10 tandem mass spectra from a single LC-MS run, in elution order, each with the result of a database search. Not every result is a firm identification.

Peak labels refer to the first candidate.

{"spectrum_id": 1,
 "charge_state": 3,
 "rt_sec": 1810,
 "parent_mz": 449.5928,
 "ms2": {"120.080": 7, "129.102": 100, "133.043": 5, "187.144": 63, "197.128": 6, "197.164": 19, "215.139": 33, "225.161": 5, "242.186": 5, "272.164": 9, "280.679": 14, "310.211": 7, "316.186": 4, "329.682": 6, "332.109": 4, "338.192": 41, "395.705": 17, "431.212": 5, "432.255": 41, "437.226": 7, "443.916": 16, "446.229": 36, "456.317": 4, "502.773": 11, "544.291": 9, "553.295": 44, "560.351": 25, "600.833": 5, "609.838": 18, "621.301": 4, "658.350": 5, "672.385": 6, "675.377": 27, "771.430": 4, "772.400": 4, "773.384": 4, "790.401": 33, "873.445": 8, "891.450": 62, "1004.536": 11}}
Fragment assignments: int IT-CO 187.144 | int IT-H2O 197.128 | int IT 215.139 | b2-NH3 225.161 | b2 242.186 | y5-NH3++ 272.164 | y5++ 280.679 | int TIT 316.186 | y6-NH3++ 329.682 | int TN[+0.9840]D 332.109 | y6++ 338.192 | y7++ 395.705 | int TITN[+0.9840] 431.212 | y4 432.255 | y8-H2O++ 437.226 | p-NH3+++ 443.916 | y8++ 446.229 | b4 456.317 | y9++ 502.773 | y10-H2O++ 544.291 | y10++ 553.295 | y5 560.351 | y11-H2O++ 600.833 | y11++ 609.838 | y6-NH3 658.350 | b6 672.385 | y6 675.377 | y7-H2O 772.400 | y7-NH3 773.384 | y7 790.401 | y8-H2O 873.445 | y8 891.450 | y9 1004.536
Best candidate: KITITN[+0.9840]DKGRLS
Match confidence: secure
PTMs: deamidation on N6
Molecular formula: C57H103N17O20
Observed mass: 1345.757 Da

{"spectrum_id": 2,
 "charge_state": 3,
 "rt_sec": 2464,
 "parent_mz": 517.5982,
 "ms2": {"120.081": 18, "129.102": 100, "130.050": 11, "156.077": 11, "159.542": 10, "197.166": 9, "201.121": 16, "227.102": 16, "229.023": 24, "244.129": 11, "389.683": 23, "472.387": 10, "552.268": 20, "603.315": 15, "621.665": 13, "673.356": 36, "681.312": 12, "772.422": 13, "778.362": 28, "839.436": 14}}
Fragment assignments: Imm-F 120.081 | y1-H2O 130.050 | y6++ 389.683 | y4 552.268 | b7 673.356 | y5 681.312 | b8 772.422 | y6 778.362
Best candidate: KVESTGAVPEFKEE selected as M+1
Match confidence: probable
PTMs: none
Molecular formula: C68H108N16O25
Taxon: Homo sapiens
Observed mass: 1549.773 Da (M+1 peak)

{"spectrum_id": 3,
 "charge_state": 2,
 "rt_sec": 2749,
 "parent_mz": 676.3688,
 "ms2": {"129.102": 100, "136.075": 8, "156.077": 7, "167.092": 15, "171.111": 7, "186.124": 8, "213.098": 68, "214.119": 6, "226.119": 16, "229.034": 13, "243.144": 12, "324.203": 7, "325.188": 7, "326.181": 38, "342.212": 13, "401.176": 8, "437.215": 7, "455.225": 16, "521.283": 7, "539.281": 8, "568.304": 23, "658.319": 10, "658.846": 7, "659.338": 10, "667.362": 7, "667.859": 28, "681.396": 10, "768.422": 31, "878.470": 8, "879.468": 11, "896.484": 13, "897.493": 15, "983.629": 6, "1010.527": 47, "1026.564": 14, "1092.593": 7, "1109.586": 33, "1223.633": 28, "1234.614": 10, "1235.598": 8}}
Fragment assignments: int NV-CO 186.124 | y1 213.098 | int NV 214.119 | b2-NH3 226.119 | b2 243.144 | b3-H2O 324.203 | b3-NH3 325.188 | y2 326.181 | b3 342.212 | y3-H2O 437.215 | y3 455.225 | y4 568.304 | p-H2O++ 667.362 | p-NH3++ 667.859 | y5 681.396 | y6 768.422 | y7-H2O 878.470 | y7-NH3 879.468 | y7 896.484 | y7 iso1 897.493 | y8 1010.527 | b9 1026.564 | y9 1109.586 | y10 1223.633
Best candidate: KNVNQSLLELH[+57.0215]
Match confidence: favoured
Observed mass: 1350.723 Da

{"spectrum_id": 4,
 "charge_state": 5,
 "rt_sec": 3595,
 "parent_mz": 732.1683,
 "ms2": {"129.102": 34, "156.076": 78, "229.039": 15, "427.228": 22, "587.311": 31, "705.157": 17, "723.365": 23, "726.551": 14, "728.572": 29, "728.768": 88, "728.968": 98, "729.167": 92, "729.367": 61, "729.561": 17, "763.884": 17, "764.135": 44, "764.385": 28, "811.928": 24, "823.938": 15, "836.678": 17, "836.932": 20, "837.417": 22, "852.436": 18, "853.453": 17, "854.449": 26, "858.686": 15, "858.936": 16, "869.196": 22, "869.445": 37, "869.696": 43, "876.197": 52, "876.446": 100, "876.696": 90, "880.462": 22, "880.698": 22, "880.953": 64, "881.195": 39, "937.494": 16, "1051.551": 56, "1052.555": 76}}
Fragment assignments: y1 156.076 | p-H2O^5 728.572 | p-NH3^5 728.768 | p-NH3^5 iso1 728.968 | p-NH3^5 iso2 729.167 | p-NH3^5 iso3 729.367 | b15++ 823.938 | b16++ 852.436
Best candidate: KGR[+14.0157]GLSLSRFSWGAEGQRPGFGYGGRASDYKSAH
Match confidence: outside chance
Also possible: KGRGLSLSR[+14.0157]FSWGAEGQRPGFGYGGRASDYKSAH, outside chance
Observed mass: 3655.805 Da

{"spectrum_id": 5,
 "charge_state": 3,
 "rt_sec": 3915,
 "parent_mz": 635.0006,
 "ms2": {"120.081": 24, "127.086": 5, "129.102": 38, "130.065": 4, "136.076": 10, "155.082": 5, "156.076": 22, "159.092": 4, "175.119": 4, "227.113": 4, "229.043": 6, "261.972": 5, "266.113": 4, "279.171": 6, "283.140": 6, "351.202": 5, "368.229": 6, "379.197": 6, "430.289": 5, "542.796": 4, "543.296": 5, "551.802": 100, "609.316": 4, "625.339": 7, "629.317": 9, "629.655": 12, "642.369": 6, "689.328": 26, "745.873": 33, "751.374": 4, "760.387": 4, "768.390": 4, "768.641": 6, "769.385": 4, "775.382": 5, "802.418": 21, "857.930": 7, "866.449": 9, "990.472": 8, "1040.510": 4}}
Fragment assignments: Imm-Y 136.076 | y1 175.119 | b2-NH3 283.140 | y3 430.289 | y9-H2O++ 542.796 | y9-NH3++ 543.296 | y9++ 551.802 | y10++ 609.316 | y5-NH3 625.339 | p-NH3+++ 629.317 | p-NH3+++ iso1 629.655 | y5 642.369 | y11++ 689.328 | y12++ 745.873 | y13++ 802.418 | y14-NH3++ 857.930 | y14++ 866.449
Best candidate: [+43.0058]-KQLIC[+57.0215]DPSYIPDRVR
Match confidence: uncertain
Also possible: K[+43.0058]QLIC[+57.0215]DPSYIPDRVR, outside chance
Taxon: Homo sapiens
Observed mass: 1901.980 Da

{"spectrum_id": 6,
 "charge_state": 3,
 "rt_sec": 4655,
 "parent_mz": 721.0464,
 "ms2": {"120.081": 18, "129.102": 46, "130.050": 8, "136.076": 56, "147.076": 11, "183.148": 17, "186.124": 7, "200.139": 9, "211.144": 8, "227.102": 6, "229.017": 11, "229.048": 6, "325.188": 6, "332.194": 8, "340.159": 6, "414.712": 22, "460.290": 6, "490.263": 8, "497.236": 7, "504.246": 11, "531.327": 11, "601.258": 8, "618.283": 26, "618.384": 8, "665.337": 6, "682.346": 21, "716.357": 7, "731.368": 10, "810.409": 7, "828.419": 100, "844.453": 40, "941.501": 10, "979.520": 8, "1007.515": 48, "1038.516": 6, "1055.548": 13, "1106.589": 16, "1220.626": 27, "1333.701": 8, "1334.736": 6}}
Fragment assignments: Imm-F 120.081 | y1-NH3 130.050 | Imm-Y 136.076 | y1 147.076 | int LP-CO 183.148 | int GK 186.124 | b2 200.139 | int LP 211.144 | int PE 227.102 | int NLP 325.188 | y3 332.194 | y8++ 414.712 | b4 460.290 | int YVNL 490.263 | int PINGN[+0.9840] 497.236 | y5 504.246 | b5 531.327 | y6-NH3 601.258 | y6 618.283 | int PEYVNL 716.357 | y7 731.368 | y8 828.419 | b8 844.453 | y9 941.501 | a9 979.520 | b9 1007.515 | y10-NH3 1038.516 | y10 1055.548 | b10 1106.589 | b11 1220.626 | b12 1333.701
Best candidate: KAFLASPEYVNLPINGN[+0.9840]GKQ
Match confidence: probable
Also possible: KAFLASPEYVNLPIN[+0.9840]GNGKQ, outside chance
PTMs: deamidation on N17
Molecular formula: C98H153N25O30
Taxon: Homo sapiens
Observed mass: 2160.117 Da

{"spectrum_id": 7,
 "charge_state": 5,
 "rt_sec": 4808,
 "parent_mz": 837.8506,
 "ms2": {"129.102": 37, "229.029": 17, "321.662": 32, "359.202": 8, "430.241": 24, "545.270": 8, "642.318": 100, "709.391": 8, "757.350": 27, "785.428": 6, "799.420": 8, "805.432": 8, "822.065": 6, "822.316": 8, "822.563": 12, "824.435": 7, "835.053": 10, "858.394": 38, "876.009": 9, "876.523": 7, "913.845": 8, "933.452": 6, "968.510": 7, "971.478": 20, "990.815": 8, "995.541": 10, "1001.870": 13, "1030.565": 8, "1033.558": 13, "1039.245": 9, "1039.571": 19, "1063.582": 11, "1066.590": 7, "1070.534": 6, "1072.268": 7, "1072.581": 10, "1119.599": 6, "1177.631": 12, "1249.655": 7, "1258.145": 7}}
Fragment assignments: y6++ 321.662 | y3 359.202 | y4 430.241 | y5 545.270 | y6 642.318 | y7 757.350 | y8 858.394 | b16++ 876.009 | y9 971.478 | b28+++ 1039.245 | b28+++ iso1 1039.571 | y10 1070.534 | b29+++ 1072.268 | b20++ 1119.599
Best candidate: KVLTPTQVKNRPTSISW[+15.9949]DGLDSGKLYTLVLTDPDAPSR
Match confidence: outside chance
Observed mass: 4184.217 Da

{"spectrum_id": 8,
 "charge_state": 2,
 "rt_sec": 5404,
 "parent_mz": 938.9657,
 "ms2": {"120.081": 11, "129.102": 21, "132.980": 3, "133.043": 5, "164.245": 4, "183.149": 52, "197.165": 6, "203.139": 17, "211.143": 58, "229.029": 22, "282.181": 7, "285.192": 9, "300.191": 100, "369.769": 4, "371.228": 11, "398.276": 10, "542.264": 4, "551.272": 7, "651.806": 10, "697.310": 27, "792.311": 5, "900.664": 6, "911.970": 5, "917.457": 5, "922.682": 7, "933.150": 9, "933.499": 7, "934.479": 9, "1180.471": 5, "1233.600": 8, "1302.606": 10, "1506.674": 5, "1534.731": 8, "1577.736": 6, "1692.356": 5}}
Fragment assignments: Imm-C(cam) 133.043 | int PL-CO 183.149 | y2 203.139 | int PL 211.143 | y3-H2O 282.181 | b2 285.192 | y3 300.191 | y4 371.228 | b3 398.276 | b10-H2O++ 551.272 | b12++ 697.310 | b8 917.457 | b11 1233.600 | b14 1577.736
Best candidate: [+43.0058]-KIISNASC[+57.0215]TTNC[+57.0215]LAPLA
Match confidence: uncertain
Also possible: K[+43.0058]IISNASC[+57.0215]TTNC[+57.0215]LAPLA, outside chance
Observed mass: 1875.917 Da

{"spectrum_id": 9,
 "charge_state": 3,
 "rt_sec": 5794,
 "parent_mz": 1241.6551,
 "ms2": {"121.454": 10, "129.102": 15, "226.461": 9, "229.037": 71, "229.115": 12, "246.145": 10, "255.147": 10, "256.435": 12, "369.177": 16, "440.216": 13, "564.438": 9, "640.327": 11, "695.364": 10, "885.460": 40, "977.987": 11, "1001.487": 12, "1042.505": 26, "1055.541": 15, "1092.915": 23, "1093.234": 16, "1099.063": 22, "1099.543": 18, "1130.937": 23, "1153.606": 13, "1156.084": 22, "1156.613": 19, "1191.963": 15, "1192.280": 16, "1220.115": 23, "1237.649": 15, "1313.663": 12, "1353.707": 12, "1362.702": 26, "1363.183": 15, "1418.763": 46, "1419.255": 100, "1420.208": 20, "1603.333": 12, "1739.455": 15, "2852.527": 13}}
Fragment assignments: y2-NH3 229.115 | y2 246.145 | int PGVD 369.177 | int PGVDA 440.216 | y9 885.460 | b19++ 977.987 | b8 1001.487 | b20++ 1042.505 | b21++ 1099.063 | b23++ 1220.115 | b26-NH3++ 1353.707 | b27++ 1418.763 | b27++ iso1 1419.255
Best candidate: KWNTEDKVSHVSTGGGASLELLEGKVLPGVDALSNI selected as M+2
Match confidence: uncertain
Observed mass: 3721.943 Da (M+2 peak)

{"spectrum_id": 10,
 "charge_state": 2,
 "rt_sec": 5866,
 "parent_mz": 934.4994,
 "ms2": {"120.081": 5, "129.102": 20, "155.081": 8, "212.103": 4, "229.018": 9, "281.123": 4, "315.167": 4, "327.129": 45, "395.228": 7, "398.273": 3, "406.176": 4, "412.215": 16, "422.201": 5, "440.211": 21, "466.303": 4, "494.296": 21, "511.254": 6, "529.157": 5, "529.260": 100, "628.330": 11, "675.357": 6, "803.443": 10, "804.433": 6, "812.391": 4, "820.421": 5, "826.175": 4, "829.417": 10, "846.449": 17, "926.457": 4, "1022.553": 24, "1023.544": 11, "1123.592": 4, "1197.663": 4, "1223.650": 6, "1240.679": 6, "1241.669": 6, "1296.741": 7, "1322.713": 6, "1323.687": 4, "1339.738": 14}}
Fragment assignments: no ion series assigned
Best candidate: unidentified
Observed mass: 1866.984 Da

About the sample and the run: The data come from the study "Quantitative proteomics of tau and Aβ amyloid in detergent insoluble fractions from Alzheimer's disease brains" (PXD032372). Biological source: Homo sapiens. Sample conditions: material: frontal cortex; clinical group: Alzheimer's disease. The peptides result from digestion with Lys-N. Spectra from Orbitrap Eclipse, fragmentation method HCD.